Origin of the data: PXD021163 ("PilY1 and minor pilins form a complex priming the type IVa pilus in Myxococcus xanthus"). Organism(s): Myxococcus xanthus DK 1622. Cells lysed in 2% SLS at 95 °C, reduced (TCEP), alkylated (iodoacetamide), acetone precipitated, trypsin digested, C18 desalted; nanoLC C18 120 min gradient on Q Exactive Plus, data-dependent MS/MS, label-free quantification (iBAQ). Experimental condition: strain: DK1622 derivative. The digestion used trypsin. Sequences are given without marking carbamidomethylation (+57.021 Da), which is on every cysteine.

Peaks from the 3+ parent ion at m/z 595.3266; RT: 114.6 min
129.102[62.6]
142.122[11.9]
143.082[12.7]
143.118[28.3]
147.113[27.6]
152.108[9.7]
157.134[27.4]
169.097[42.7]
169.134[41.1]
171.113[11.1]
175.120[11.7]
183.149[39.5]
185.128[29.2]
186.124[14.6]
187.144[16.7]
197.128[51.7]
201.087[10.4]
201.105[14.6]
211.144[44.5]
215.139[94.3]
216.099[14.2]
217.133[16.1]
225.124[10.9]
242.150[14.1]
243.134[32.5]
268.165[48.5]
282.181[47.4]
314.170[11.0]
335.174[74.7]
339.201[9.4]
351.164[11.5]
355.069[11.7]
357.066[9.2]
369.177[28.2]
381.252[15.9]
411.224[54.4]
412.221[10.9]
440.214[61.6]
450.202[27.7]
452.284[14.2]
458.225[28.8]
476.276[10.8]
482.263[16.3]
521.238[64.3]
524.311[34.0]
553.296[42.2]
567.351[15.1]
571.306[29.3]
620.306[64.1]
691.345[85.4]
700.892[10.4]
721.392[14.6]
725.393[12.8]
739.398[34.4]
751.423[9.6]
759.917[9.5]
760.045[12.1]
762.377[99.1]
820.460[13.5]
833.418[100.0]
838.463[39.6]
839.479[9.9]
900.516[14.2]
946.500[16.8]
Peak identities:
| m/z | ion |
|---|---|
| 147.113 | y1 +K |
| 335.174 | y3 +GM |
| 450.202 | y4 +D |
| 521.238 | y5 +A |
| 620.306 | y6 +V |
| 691.345 | y7 +A |
| 762.377 | y8 +A |
| 833.418 | y9 +A |
| 946.500 | y10 +L |
| 243.134 | b2 +EL |
| 458.225 | b5 +SGA |
| 571.306 | b6 +L |
| 739.398 | b8 +PA |
| 838.463 | b9 +V |
| 129.102 | y1-H2O |
| 225.124 | b2-H2O |
| 369.177 | b4-H2O |
| 440.214 | b5-H2O |
| 553.296 | b6-H2O |
| 721.392 | b8-H2O |
| 820.460 | b9-H2O |
| 215.139 | a2 |
| 143.082 | internal AA |
| 143.118 | internal AV-CO |
| 157.134 | internal AL-CO |
| 169.097 | internal PA |
| 171.113 | internal AV |
| 183.149 | internal LP-CO |
| 185.128 | internal AL |
| 211.144 | internal LP |
| 216.099 | internal SGA |
| 242.150 | internal GAL |
| 268.165 | internal PAV |
| 282.181 | internal ALP |
| 339.201 | internal GALP |
| 381.252 | internal LPAV |
| 452.284 | internal PAVLA |
Leading candidate: ELSGALPAVLAAAVADGMK [99%]
Mods: none
Calculated monoisotopic mass: 1782.9550 Da
Cleavages seen: 13 of 18
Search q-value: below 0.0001
Source protein: Methyl accepting chemotaxis protein (MXAN_3668, Q1D668)
Protein positions: 42-60
Observed mass: 1782.958 Da